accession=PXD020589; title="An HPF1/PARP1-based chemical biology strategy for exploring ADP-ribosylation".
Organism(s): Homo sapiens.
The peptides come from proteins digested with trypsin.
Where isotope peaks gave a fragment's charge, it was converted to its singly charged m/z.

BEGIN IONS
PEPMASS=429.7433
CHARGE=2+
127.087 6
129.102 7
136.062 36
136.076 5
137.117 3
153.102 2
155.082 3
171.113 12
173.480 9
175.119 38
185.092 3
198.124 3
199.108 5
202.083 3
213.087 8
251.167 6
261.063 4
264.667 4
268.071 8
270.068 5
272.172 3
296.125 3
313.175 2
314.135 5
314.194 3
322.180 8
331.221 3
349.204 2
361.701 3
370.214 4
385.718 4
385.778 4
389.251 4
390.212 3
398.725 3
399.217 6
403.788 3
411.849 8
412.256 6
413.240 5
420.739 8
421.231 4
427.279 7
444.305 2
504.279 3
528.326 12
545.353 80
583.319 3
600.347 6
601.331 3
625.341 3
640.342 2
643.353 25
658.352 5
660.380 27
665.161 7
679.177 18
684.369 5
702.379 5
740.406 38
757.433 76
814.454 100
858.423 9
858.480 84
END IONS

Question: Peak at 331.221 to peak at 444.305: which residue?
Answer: Gap of 113.084 observed, consistent with residue mass 113.084 for leucine or isoleucine (L/I).

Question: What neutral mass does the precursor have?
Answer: 857.472 Da, i.e. (m/z − 1.00728) × 2.

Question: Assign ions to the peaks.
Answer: a2 at 171.113, y1 at 175.119, int(PD-CO) at 185.092, b2 at 199.108, int(PD) at 213.087, y4-NH3 2+ at 264.667, b3-H2O at 296.125, b3 at 314.135, y2-NH3 at 314.194, y5-NH3 2+ at 322.180, y2 at 331.221, y6-H2O 2+ at 370.214, parent-H2O 2+ at 420.739, parent-NH3 2+ at 421.231, y3-NH3 at 427.279, y3 at 444.305, y4-NH3 at 528.326, y4 at 545.353, int(PDTIR) at 583.319, y5-NH3 at 643.353, y5 at 660.380, b6 at 684.369, y6-NH3 at 740.406, y6 at 757.433, parent at 858.480

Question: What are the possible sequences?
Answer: TPDTIRR (99%)